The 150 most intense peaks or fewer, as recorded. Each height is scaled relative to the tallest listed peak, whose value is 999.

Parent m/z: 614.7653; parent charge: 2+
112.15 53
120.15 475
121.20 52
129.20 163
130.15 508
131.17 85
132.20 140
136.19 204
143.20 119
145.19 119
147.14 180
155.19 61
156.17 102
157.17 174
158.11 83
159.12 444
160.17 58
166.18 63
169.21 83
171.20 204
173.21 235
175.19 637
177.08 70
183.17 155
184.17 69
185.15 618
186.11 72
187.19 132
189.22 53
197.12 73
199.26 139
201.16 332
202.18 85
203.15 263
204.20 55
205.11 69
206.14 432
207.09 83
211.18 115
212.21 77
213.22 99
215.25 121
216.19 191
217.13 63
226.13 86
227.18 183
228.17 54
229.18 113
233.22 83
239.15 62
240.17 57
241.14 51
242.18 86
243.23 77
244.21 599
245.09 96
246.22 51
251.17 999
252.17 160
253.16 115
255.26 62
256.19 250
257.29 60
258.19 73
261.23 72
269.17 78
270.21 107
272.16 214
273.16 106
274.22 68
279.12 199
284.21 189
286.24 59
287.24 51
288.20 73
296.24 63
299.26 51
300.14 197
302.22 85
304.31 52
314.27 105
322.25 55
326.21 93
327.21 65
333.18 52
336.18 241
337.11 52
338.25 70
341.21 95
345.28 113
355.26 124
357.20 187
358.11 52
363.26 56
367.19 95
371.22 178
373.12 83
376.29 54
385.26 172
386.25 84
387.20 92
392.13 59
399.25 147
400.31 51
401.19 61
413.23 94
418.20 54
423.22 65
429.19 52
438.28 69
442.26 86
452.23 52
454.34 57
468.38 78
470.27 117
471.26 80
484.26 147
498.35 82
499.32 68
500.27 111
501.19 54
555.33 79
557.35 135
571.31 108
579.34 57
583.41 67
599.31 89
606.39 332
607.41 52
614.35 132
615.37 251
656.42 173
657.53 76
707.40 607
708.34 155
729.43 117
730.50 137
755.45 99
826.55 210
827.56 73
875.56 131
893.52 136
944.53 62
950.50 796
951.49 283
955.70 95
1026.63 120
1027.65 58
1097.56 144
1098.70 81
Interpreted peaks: y1+ = 175.19 | y2+ = 304.31 | y6+ = 707.40 | y7+ = 893.52 | y8+ = 950.50 | y9+ = 1097.56 | b2+ = 279.12 | b3+ = 336.18 | y1-H2O+ = 157.17 | y2-H2O+ = 286.24 | y3-NH3+ = 418.20 | b2-H2O+ = 261.23 | a2+ = 251.17 | imm. F = 120.15 | imm. W = 159.12 | y6+ M+1 = 708.34 | y8+ M+1 = 951.49 | y9+ M+1 = 1098.70
Candidate: MFGWTGNMER
How sure: very strong, 99%
Formula: C53H77N15O15S2 | Calculated mass: 1227.5165 Da | Precursor mass error: -0.4 ppm | Cleavages seen: 6 of 9 | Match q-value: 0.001 | Protein: Heat shock protein 83 (412150, A0A7M7R608) | Protein positions: 655-664 | Protein's organism: Apis mellifera | Neutral mass: 1227.516 Da | Stretches of unproven order: T5-M8

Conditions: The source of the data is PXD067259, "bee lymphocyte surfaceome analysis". The sample is from Apis mellifera. Sample conditions: material: hemocytes; extract: cell-surface tryptic shaving peptides. For digestion, trypsin was used. The fragmentation method was HCD, and the measurements were made on Orbitrap Exploris 240. Low-resolution MS/MS; allow 0.5 m/z on fragment masses.